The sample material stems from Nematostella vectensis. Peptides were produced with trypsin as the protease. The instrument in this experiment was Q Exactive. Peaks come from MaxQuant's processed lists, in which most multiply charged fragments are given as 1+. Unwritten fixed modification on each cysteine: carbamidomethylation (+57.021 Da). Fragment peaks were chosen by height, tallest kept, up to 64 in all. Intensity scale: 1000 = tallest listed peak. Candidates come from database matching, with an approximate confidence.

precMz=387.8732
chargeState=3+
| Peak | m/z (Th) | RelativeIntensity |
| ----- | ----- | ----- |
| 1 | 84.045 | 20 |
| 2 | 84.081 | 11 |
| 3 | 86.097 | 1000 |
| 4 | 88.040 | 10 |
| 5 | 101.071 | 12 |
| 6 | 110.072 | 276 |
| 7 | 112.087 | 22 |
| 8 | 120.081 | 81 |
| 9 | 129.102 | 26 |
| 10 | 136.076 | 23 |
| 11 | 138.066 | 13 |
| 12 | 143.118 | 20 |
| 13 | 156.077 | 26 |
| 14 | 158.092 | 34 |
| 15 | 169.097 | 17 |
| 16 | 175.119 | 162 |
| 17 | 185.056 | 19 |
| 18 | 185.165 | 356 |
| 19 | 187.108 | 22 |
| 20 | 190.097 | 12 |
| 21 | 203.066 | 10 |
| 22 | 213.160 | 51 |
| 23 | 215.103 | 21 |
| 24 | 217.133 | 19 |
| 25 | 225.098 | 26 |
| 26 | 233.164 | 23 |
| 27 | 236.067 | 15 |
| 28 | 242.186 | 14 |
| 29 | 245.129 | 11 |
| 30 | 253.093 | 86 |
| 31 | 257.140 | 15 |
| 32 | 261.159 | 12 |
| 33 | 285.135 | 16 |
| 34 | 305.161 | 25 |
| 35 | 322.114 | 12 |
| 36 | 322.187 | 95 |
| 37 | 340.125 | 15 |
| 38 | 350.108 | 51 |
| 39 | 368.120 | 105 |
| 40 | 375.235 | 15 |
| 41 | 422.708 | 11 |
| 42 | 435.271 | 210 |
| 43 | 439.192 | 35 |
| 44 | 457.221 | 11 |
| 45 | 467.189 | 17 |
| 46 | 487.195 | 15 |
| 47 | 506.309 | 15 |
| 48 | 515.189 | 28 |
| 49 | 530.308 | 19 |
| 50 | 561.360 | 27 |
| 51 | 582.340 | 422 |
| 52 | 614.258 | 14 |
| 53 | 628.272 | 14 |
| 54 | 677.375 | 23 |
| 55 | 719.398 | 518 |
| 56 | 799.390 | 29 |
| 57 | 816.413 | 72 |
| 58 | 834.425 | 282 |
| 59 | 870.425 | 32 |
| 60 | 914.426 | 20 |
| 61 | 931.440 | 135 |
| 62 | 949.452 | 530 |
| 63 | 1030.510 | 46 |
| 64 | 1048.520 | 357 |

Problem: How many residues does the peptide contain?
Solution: The peptide is 9 residues long.

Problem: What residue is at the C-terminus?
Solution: The residue is arginine (R).

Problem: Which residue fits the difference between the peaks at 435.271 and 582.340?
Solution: Between the peaks lies a gap of 147.069, matching phenylalanine (F), for which the residue mass is 147.068.

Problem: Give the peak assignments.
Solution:
175.119 y(1)
322.187 y(2)
435.271 y(3)
582.340 y(4)
719.398 y(5)
834.425 y(6)
949.452 y(7)
1048.520 y(8)
213.160 b(2)
158.092 y(1)-NH3
305.161 y(2)-NH3
816.413 y(6)-H2O
931.440 y(7)-H2O
1030.510 y(8)-H2O
185.165 a(2)
187.108 internal VD-CO
215.103 internal VD
225.098 internal DH-CO
233.164 internal FL-CO
253.093 internal DH
257.140 internal HF-CO
261.159 internal FL
285.135 internal HF
368.120 internal DDH
467.189 internal VDDH
515.189 internal DDHF
86.097 immonium L/I
88.040 immonium D
110.072 immonium H
112.087 immonium R-NH3
120.081 immonium F

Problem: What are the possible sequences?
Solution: LVDDHFLFR (confidence 99%)